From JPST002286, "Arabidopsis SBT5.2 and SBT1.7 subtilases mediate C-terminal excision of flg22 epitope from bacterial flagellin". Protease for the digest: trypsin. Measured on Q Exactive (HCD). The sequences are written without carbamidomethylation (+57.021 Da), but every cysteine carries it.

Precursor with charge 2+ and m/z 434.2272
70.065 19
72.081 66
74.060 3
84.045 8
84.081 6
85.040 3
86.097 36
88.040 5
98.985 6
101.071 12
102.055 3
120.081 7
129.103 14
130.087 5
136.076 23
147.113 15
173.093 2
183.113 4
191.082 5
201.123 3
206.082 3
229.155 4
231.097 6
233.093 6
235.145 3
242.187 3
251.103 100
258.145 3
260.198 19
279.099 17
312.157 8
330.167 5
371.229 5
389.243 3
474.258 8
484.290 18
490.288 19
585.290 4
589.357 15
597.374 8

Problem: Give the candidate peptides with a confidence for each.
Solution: DYVTELK, 0.99

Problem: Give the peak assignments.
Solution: V immonium 72.081; T immonium 74.060; E-H2O immonium 84.045; K-NH3 immonium 84.081; L/I immonium 86.097; a1 88.040; E immonium 102.055; y1-H2O 129.103; y1-NH3 130.087; Y immonium 136.076; y1 147.113; int. VT-H2O 183.113; int. VT 201.123; int. TE 231.097; y2-H2O 242.187; a2 251.103; y2 260.198; b2 279.099; int. VTE-H2O 312.157; int. VTE 330.167; y3-H2O 371.229; y3 389.243; y4 490.288; y5 589.357

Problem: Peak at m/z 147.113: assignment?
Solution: m/z 147.113, ion y1, the last residue (K), charge 1+.